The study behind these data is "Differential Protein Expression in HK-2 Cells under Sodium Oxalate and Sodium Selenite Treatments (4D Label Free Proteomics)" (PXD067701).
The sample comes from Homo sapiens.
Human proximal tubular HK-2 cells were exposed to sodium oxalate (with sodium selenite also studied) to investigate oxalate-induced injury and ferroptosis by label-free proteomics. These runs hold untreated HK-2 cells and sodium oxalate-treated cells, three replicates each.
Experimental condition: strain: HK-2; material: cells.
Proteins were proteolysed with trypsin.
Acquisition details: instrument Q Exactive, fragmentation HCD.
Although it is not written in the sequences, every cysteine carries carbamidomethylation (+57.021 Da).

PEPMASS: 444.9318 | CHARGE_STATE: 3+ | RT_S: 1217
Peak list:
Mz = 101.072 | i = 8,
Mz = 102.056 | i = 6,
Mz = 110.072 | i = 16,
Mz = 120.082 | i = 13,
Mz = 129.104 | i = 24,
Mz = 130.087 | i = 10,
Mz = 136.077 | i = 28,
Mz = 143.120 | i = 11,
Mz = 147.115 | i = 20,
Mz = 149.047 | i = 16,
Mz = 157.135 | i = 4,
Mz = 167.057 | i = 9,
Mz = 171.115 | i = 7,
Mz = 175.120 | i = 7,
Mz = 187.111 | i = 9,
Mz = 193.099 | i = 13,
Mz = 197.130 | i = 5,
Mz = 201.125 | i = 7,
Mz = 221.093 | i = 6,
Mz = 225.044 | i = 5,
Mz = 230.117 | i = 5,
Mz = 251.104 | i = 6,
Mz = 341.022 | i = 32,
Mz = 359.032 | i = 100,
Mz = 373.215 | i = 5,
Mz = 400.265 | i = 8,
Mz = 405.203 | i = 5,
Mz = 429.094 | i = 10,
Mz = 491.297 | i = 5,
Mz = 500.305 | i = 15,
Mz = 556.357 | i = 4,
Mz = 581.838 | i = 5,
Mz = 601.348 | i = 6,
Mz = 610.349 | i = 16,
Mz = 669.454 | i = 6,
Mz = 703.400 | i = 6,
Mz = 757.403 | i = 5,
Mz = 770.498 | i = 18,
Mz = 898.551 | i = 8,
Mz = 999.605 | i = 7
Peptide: LGYTQTLRPGVK
Confidence in the match: 99%
Next best: none close
Mods: none | Formula: C60H101N17O17 | Calculated mass: 1331.7561 Da | From protein: Non-selective voltage-gated ion channel VDAC3 (VDAC3, Q9Y277) | Position in protein: 245-256 | Protein's organism: Homo sapiens | Observed mass: 1331.774 Da | Specificity: one end was not made by the enzyme | Order not fixed by the main ion series: P9-V11
Fragment annotation:
| m/z | ion |
|---|---|
| 101.072 | Q immonium |
| 129.104 | y1-18 |
| 130.087 | y1-17 |
| 136.077 | Y immonium |
| 143.120 | a2 |
| 147.115 | y1 |
| 171.115 | b2 |
| 400.265 | y4 |
| 491.297 | y9-18^2+ |
| 500.305 | y9^2+ |
| 556.357 | y5 |
| 581.838 | y10^2+ |
| 601.348 | y11-18^2+ |
| 610.349 | y11^2+ |
| 669.454 | y6 |
| 770.498 | y7 |
| 898.551 | y8 |
| 999.605 | y9 |